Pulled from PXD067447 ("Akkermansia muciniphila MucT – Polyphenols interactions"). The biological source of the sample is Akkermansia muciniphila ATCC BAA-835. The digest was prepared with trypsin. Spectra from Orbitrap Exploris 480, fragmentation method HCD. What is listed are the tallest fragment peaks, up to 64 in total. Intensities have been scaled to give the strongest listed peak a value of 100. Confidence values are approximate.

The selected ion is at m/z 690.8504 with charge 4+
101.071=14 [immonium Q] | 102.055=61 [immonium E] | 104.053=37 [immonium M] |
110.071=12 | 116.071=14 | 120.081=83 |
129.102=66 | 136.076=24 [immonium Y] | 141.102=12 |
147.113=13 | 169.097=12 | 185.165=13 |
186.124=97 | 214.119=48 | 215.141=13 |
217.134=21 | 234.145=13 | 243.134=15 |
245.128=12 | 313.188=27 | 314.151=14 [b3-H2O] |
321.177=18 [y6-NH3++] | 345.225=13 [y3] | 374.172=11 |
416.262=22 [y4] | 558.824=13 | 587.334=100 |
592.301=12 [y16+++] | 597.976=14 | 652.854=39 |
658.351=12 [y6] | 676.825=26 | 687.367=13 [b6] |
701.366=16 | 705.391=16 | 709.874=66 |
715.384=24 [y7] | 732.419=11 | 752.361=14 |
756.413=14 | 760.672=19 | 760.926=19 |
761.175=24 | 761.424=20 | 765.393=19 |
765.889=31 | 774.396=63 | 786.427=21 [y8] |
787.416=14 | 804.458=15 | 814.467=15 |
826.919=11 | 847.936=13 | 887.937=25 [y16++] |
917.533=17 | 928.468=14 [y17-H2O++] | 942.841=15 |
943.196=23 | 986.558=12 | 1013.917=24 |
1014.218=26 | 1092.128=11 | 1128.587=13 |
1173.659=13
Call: MTVLLEEAVNSYTKTYMAGNQALGR
Estimated probability: 0.90
Modifications: none | Molecular formula: C119H194N32O39S2 | Monoisotopic mass: 2759.3622 Da | Mass error: +3.7 ppm | Intensity explained: 21% | Backbone bonds with an ion: 7 of 24 | Organism: Akkermansia muciniphila | Measured neutral mass: 2759.372 Da